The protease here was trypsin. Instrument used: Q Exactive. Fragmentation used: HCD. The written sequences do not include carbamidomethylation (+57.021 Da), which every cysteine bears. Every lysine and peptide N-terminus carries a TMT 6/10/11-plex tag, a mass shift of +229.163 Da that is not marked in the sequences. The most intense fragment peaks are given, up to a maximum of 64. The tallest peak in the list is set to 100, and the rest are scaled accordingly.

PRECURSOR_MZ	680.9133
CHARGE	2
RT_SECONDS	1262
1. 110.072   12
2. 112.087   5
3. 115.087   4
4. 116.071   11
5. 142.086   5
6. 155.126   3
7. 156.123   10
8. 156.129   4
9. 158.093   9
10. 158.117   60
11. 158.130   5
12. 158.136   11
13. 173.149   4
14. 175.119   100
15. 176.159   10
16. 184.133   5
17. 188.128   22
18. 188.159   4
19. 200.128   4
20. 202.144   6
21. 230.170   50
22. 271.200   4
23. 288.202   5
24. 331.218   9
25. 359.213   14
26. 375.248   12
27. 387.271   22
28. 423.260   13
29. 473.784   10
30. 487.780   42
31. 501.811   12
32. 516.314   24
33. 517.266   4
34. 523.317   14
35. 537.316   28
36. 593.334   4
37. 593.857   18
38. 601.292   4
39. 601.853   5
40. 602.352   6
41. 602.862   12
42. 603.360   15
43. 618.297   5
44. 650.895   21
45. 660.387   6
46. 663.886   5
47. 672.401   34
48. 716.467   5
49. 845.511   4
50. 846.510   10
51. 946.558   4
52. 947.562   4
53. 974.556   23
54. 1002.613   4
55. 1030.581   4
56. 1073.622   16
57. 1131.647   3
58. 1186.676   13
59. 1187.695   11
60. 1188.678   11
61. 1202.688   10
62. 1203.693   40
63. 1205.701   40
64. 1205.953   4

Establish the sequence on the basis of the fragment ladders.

The uncharged mass of the precursor at m/z 680.9133 (2+) is 1359.812 Da.

Reading the y ions from the C-terminus, with water plus a proton (19.018) as the start:
y1 175.119: +156.101 = R
y2 288.202: +113.083 = L/I
y3 387.271: +99.069 = V
y4 516.314: +129.043 = E
y6 1002.613: +486.299 = a gap that fits E + K(+229.16) (order open)
MH+ - last y ion: 358.21 = E with the terminal +229.16

b series read N-terminus first; origin at a proton (1.007):
b1 359.213: +358.206 = E with the terminal +229.16
b2 716.467: +357.254 = K(+229.16)
b3 845.511: +129.044 = E
b4 974.556: +129.045 = E
b5 1073.622: +99.066 = V
Gap from the last b ion to MH+ - H2O: 269.19 = a gap that fits L/I + R (order open)

For the matched peptide, EKEEVIR, the calculated mass is 1359.813 Da. The steps do not tell L from I, so the letters chosen there are not shown by the ladders.

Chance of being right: 98%
Annotated peaks: 175.119 = y1, 288.202 = y2, 387.271 = y3, 516.314 = y4, 1002.613 = y6, 501.811 = y6++, 359.213 = b1, 716.467 = b2, 845.511 = b3, 974.556 = b4, 487.780 = b4++, 1073.622 = b5, 537.316 = b5++, 593.857 = b6++, 158.093 = y1-NH3, 331.218 = a1, 946.558 = a4, 672.401 = p-NH3++, 112.087 = imm R-NH3, 230.170 = cleaved tag, 947.562 = a4 isotope